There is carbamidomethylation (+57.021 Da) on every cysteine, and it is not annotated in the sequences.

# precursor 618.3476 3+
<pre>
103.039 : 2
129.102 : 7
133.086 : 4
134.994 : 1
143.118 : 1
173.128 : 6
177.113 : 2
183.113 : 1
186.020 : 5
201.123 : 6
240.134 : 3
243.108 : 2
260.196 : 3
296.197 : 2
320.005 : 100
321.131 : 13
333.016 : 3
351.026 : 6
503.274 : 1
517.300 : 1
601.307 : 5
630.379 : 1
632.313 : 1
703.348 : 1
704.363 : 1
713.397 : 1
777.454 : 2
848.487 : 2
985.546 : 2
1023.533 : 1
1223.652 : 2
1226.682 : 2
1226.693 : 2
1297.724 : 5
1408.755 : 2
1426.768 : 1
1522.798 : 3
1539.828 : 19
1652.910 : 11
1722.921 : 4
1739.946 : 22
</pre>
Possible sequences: {"ISINQALQHAFIQEKI": 0.99}
Theoretical neutral mass: 1852.0207 Da | Cleavages seen: 12 of 15 | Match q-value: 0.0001 | Protein's organism: Homo sapiens | Observed mass: 1852.021 Da | Order taken from the database: L7-Q8, Q13-E14, K15-I16
Fragment annotation: 1739.946 is y15, 1539.828 is y13, 1652.910 is y14, 173.128 is a2, 201.123 is b2, 1297.724 is y11, 1722.921 is y15-NH3, 1522.798 is y13-NH3, 260.196 is y2, 985.546 is y8, 1226.693 is y10, 848.487 is y7, 1408.755 is y12-NH3, 296.197 is b3-H2O, 1223.652 is b11, 777.454 is y6, 517.300 is y4, 183.113 is b2-H2O, 630.379 is y5, 503.274 is b9++, 713.397 is y12++

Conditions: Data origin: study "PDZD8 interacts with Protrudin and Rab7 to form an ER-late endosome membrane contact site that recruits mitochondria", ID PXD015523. The sample comes from Homo sapiens. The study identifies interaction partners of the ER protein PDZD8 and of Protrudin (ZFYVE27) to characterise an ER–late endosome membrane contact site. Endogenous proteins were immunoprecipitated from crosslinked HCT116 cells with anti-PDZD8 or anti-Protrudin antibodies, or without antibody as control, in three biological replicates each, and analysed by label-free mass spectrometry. Protein digestion was performed with trypsin. Measurements were performed with Q Exactive Plus as the instrument. Fragment peaks have been charge-reduced to 1+ wherever their charge could be determined.